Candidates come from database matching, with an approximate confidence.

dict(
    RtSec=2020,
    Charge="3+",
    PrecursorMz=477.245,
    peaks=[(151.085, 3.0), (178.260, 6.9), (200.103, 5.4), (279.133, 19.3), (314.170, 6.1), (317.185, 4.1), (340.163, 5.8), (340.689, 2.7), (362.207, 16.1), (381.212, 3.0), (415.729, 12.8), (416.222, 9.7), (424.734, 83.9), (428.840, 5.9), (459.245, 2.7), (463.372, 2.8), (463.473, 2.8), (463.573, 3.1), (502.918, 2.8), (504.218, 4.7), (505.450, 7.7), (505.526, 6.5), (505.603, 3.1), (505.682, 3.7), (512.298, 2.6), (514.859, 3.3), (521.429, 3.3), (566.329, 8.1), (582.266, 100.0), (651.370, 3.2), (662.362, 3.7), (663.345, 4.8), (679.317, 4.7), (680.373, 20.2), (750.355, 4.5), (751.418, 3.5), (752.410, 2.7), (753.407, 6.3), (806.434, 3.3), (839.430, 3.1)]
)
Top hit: RYFDPANGKFSK
Conf.: good, 90%
Other candidates: nothing close
Formula: C66H96N18O18
Theoretical neutral mass: 1428.7150 Da
Matched intensity: 66%
Cleavages seen: 5 of 11
Source protein: Elongation factor 2 (EEF2, P13639)
Residues: 264-275
Protein's organism: Homo sapiens
Precursor neutral mass: 1428.713 Da
Annotation: 340.163: b_5++ | 340.689: y_6++ | 381.212: y_3 | 415.729: y_8-H2O++ | 416.222: y_8-NH3++ | 424.734: y_8++ | 566.329: y_5 | 582.266: b_4 | 662.362: y_6-H2O | 663.345: y_6-NH3 | 679.317: b_5 | 680.373: y_6 | 750.355: b_6

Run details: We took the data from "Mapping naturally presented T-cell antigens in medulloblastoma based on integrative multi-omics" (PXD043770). The sample material stems from Homo sapiens. Which protease was used? None; the peptides were measured undigested. Peptides were fragmented with CID and the spectra were recorded on Orbitrap Fusion Lumos.